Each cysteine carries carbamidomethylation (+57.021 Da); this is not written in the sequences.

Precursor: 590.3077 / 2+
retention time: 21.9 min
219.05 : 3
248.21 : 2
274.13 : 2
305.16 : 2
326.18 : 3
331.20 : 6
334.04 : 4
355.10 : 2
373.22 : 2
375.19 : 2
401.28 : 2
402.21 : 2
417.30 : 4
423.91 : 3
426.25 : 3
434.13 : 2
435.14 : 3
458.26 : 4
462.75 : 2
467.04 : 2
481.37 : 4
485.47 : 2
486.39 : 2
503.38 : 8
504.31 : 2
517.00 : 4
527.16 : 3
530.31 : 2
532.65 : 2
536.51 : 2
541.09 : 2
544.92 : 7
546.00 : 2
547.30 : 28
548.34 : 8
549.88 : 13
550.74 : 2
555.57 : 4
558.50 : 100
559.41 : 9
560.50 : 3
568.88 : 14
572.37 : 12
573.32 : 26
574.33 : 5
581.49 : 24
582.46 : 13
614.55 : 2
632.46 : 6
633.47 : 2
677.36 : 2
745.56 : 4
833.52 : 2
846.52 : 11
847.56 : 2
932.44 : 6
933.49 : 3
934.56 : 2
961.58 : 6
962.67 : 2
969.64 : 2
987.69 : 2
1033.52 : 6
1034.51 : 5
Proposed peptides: {"M(ox)ADTLERVTK": "very strong"}
Modifications: oxidation on M1; Chemical formula: C48H86N14O18S; Calculated monoisotopic mass: 1178.5965 Da; Precursor mass error: +3.7 ppm; Backbone bonds with an ion: 7 of 9; Protein's organism: Bacillus subtilis; Observed mass: 1178.601 Da; Order taken from the database: M1-A2, R7-V8
Assignments: 219.05 is b2; 248.21 is y2; 334.04 is b3; 423.91 is y7 2+; 435.14 is b4; 481.37 is y8 2+; 486.39 is y4-NH3; 503.38 is y4; 504.31 is y4 M+1; 530.31 is b5-H2O; 581.49 is parent-H2O 2+; 632.46 is y5; 633.47 is y5 M+1; 677.36 is b6; 745.56 is y6; 846.52 is y7; 847.56 is y7 M+1; 932.44 is b8; 933.49 is b8 M+1; 961.58 is y8; 962.67 is y8 M+1; 1033.52 is b9; 1034.51 is b9 M+1

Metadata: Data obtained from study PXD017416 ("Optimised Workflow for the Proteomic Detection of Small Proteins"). Species: Bacillus subtilis subsp. subtilis str. 168. Sample conditions: strain: 168 trp+; material: cells; extract: Lys-C digest; method: LTQ Orbitrap Elite, CID. Precursors were fragmented using CID. Fragment m/z values are accurate only to about 0.5.